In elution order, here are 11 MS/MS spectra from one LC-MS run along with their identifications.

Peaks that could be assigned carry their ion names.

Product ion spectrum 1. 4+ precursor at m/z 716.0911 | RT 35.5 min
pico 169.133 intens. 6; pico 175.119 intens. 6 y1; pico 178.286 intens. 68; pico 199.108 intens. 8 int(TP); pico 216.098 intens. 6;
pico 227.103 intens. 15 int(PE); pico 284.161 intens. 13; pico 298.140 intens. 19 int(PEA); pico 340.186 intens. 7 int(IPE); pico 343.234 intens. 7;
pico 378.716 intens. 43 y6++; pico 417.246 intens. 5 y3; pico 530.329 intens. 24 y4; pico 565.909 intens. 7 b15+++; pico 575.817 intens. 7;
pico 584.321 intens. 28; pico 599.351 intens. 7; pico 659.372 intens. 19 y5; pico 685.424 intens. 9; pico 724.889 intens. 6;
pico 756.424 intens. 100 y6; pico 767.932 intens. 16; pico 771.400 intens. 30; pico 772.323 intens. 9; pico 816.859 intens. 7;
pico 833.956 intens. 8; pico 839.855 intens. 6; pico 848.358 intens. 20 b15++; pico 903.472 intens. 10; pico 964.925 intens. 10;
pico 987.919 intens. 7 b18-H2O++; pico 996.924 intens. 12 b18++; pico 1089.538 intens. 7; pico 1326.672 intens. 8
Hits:
  GPNM(ox)M(ox)IDEDTHAHLTPEAIPELLER (90%)
Modifications: oxidation on M4 and oxidation on M5; Elemental formula: C121H193N33O43S2; Share of listed intensity explained: 52%; Residues whose order the peaks leave open: G1-T15, P16-A18, L23-E24

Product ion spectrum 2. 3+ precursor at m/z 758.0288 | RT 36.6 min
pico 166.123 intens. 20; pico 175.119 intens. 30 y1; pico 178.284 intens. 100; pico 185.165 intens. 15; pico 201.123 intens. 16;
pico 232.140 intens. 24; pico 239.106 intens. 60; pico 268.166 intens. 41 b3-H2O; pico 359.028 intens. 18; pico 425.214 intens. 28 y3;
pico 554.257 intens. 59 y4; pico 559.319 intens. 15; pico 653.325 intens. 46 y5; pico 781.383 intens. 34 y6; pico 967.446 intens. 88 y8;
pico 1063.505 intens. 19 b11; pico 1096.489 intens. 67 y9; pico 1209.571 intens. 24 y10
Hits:
  ATIVNAGSSDFLEGEQVEYSR (90%)
Modifications: none; Elemental formula: C97H150N26O37; Share of listed intensity explained: 62%; Residues whose order the peaks leave open: A1-F11, G14-E15, Y19-S20

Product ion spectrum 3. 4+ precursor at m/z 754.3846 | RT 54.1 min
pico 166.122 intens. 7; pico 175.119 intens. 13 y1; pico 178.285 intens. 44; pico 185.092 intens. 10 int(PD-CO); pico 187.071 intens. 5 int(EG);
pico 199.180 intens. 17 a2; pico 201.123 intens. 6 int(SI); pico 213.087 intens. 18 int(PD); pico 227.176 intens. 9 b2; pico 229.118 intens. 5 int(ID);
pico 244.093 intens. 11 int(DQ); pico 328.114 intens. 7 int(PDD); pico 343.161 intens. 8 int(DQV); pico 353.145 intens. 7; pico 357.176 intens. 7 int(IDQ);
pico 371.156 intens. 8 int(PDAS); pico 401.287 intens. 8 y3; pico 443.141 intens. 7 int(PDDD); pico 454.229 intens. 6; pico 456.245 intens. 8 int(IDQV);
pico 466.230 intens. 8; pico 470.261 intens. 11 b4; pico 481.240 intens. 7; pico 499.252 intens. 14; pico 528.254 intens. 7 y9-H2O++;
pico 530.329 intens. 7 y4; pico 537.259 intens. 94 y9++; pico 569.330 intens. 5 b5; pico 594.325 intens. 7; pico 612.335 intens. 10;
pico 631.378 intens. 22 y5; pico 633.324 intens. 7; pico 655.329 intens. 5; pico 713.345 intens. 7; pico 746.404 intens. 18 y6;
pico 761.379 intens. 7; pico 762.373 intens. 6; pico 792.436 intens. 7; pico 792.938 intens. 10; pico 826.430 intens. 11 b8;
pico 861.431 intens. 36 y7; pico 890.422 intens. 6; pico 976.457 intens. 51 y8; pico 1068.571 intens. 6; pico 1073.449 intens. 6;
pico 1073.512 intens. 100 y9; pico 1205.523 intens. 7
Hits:
  LIDQVEGALYEVKPDASIPDDDTELLR (90%)
Modifications: none; Elemental formula: C132H212N32O48; Share of listed intensity explained: 73%; Residues whose order the peaks leave open: D3-Q4, E6-A8, L9-I18

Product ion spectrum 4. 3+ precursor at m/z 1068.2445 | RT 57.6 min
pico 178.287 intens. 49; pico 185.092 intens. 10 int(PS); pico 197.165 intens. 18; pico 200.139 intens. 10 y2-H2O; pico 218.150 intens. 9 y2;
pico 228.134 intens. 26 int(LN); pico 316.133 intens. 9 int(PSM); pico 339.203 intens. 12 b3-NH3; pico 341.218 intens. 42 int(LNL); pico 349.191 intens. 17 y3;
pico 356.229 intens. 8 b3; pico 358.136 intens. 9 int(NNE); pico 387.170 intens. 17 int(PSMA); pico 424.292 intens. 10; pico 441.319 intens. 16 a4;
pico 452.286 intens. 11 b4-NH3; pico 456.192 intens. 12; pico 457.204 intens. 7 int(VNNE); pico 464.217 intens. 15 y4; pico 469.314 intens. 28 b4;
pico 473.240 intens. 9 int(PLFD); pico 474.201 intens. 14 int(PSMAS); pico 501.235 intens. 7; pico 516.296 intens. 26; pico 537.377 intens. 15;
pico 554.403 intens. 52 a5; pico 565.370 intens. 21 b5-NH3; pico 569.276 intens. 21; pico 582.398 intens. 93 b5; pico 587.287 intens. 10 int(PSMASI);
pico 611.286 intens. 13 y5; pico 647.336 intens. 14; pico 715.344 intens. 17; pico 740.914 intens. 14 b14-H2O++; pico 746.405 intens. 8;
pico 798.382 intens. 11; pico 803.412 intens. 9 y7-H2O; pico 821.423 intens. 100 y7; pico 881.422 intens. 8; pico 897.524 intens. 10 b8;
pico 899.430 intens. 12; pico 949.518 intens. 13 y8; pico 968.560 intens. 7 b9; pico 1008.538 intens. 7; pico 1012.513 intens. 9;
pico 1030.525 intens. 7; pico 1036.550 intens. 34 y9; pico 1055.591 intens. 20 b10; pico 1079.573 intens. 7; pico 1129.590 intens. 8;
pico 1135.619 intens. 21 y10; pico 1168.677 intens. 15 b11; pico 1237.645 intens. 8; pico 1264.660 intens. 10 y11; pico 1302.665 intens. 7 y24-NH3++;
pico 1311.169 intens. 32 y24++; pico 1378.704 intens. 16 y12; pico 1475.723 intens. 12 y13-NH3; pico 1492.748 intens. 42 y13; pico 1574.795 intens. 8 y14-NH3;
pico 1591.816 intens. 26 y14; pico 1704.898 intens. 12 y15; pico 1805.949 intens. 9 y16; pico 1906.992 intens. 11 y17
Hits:
  KLNLIPSMASIQTTLVNNEVSKPLFDMAK (99%)
Modifications: none; Elemental formula: C142H240N36O43S2; Share of listed intensity explained: 76%; Residues whose order the peaks leave open: K1-N3, P6-M8, P23-L24, A28-K29

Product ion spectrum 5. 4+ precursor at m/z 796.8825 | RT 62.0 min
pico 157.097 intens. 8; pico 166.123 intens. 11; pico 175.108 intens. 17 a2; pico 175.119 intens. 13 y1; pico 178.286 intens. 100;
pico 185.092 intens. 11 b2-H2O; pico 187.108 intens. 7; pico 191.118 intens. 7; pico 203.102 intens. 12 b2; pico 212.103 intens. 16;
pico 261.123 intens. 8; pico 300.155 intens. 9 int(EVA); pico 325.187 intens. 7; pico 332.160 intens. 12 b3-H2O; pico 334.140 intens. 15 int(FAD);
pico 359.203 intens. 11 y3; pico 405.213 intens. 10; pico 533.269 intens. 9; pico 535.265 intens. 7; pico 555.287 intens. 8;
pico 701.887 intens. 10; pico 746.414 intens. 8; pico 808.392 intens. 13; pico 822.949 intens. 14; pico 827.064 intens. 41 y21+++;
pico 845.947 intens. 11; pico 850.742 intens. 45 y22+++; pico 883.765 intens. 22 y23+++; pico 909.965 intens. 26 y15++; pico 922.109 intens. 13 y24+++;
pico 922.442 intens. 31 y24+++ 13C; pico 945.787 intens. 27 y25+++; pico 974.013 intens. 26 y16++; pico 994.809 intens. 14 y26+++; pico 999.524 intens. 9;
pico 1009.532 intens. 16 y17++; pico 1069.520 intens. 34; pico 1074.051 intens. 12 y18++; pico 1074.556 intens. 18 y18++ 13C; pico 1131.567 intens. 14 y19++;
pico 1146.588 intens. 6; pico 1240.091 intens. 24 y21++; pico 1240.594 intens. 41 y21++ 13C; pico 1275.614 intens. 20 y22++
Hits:
  TTFADVAGC(cam)DEAKEEVAELVEYLREPSR (90%)
Modifications: carbamidomethylation on C9; Elemental formula: C136H214N36O50S; Share of listed intensity explained: 62%; Residues whose order the peaks leave open: G8-C9, E14-E25, P26-S27

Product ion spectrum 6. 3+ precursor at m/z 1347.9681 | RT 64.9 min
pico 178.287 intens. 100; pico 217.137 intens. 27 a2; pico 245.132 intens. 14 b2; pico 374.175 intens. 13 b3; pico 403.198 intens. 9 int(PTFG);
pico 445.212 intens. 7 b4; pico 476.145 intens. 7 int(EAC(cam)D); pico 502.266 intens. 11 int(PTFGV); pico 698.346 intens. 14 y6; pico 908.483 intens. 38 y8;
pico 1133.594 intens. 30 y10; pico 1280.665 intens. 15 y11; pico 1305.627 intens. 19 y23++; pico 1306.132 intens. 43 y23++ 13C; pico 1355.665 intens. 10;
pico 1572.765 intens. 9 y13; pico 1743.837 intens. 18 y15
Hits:
  MIEAC(cam)DENTIGVVPTFGVTYTGNYEFPQPLHDALDK (90%)
Modifications: carbamidomethylation on C5; Elemental formula: C180H269N43O59S2; Share of listed intensity explained: 71%; Residues whose order the peaks leave open: M1-I2, C5-V13, P14-T21, G22-N23, Y24-E25, P27-Q28, P29-L30, H31-K36

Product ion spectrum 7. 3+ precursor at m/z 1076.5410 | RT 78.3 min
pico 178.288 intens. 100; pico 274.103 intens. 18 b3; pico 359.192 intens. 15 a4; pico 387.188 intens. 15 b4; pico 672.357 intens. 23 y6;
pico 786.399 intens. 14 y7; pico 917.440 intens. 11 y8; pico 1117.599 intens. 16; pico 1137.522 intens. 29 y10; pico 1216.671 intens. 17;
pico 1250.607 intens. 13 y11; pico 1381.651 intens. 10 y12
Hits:
  TDGLMPVIVQHAVSGEVLMLGYMNPEALDK (90%)
Modifications: none; Elemental formula: C142H231N35O44S3; Share of listed intensity explained: 53%; Residues whose order the peaks leave open: T1-G3, M5-L18, G21-Y22, P25-K30

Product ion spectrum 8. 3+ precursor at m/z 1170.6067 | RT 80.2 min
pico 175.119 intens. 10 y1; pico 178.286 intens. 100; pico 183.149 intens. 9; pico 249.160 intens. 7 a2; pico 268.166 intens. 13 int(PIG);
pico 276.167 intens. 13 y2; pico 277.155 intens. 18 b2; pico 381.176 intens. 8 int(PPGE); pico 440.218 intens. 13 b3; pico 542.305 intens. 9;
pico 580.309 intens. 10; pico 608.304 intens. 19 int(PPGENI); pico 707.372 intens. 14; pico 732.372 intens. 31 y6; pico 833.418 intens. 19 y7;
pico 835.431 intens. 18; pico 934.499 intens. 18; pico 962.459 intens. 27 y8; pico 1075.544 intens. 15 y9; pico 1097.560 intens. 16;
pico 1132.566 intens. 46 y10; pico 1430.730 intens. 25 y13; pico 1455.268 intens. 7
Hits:
  LYYYPPGENIVQVYPIGIGLQGLETPVMETR (90%)
Modifications: none; Elemental formula: C163H249N37O47S; Share of listed intensity explained: 57%; Residues whose order the peaks leave open: L1-Y2, Y4-I18, G19-Q21, P26-E29

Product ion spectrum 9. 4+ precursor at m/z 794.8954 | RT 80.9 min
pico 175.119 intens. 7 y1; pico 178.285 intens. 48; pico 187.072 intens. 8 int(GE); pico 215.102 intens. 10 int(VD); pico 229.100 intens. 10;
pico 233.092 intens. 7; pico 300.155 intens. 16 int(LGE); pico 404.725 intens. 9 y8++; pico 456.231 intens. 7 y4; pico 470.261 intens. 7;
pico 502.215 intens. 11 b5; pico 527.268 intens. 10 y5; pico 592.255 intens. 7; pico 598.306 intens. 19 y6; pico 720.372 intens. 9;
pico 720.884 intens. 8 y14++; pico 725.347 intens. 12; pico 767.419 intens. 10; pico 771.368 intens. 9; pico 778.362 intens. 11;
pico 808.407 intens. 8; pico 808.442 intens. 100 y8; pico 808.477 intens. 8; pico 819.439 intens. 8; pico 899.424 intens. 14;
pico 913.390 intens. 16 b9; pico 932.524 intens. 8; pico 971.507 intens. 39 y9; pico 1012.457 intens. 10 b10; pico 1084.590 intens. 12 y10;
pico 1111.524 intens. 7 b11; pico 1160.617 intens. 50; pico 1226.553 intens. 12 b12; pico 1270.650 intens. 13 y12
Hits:
  TDGLDPDQAVVDFYSLGLGEIYPIAASHGR (90%)
Modifications: none; Elemental formula: C142H214N36O47; Share of listed intensity explained: 58%; Residues whose order the peaks leave open: T1-D5, P6-A9, F13-L16, G17-L18, G19-E20, P23-I24, S27-G29

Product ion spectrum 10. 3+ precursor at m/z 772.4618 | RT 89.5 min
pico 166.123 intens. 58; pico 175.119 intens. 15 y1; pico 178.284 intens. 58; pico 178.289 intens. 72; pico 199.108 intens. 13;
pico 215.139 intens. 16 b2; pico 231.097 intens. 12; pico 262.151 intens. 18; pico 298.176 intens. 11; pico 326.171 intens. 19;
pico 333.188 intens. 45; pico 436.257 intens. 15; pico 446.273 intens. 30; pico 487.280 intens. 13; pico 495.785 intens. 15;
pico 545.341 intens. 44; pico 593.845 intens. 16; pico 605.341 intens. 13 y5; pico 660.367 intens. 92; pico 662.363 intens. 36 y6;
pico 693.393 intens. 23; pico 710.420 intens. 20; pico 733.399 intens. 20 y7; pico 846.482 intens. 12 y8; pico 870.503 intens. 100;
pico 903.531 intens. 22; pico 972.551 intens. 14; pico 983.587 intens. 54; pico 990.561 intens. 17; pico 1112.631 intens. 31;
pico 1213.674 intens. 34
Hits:
  TLLYGTILAIPTVILAGPVYAR (90%)
Modifications: none; Elemental formula: C111H183N25O28; Share of listed intensity explained: 12%; Residues whose order the peaks leave open: T1-L2, L3-I14, P18-A21

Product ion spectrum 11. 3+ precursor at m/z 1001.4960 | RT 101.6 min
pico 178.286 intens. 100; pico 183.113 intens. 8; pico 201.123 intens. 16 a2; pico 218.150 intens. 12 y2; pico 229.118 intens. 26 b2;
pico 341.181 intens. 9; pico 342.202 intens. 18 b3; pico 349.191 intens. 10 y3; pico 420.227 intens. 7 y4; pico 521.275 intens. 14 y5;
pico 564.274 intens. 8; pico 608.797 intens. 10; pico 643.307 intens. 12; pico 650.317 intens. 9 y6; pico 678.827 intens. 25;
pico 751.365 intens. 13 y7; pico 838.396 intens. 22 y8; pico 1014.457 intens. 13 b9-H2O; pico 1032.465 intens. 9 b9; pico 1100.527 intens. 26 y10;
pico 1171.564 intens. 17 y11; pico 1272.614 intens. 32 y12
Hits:
  DLLTQC(cam)EATIASAVSAVTAVYSTETAMAK (90%)
Modifications: carbamidomethylation on C6; Elemental formula: C127H212N32O47S2; Share of listed intensity explained: 59%; Residues whose order the peaks leave open: D1-L2, T4-T9, I10-V17, V20-Y21, A28-K29

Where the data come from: Sample: Escherichia coli. The study develops and validates false-discovery-rate estimation for protein-protein interactions identified by crosslinking mass spectrometry in E. coli. In this dataset, complexes affinity-purified from E. coli K12 strains with endogenously SPA-tagged RpoB, NusG or YacL were crosslinked with the photoactivatable crosslinker sulfo-SDA. Crosslinked peptides were separated by size exclusion and acquired per fraction in duplicate injections to map the binding site of YacL on RNA polymerase. Experimental condition: run type: fraction series; strain: K12; material: affinity pull-down eluate from cell lysate; genotype: SPA-tagged nusG; treatment: anti-FLAG pull-down, bait NusG; extract: sulfo-SDA crosslinked tryptic peptides, peptide size exclusion fraction; fraction: SEC fraction 06. Digested with trypsin. The measurements were made on Orbitrap Fusion Lumos.